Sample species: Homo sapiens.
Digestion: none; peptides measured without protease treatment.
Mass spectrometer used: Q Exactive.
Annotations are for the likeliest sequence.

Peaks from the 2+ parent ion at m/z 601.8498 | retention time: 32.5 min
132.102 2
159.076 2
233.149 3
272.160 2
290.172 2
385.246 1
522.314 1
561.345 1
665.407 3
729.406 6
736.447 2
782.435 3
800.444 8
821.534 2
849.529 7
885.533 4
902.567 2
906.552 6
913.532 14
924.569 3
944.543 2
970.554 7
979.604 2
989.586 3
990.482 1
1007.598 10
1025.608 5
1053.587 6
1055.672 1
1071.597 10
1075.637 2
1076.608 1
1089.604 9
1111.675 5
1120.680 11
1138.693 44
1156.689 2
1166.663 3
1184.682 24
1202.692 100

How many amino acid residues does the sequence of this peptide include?
11 residues.

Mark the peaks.
132.10 y1
233.15 y2
290.17 y3
729.41 b6
800.44 b7
913.53 b8
970.55 b9
1071.60 b10
272.16 y3-H2O
385.25 y4-H2O
665.41 b6-CH4SO
736.45 b7-CH4SO
782.44 b7-H2O
849.53 b8-CH4SO
906.55 b9-CH4SO
1007.60 b10-CH4SO
1053.59 b10-H2O
885.53 a8
1202.69 precursor

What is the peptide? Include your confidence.
M(+15.99)PSRLKALGTL (0.99)

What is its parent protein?
Stalled ribosome sensor GCN1 (GCN1, Q92616), residues 909 to 919.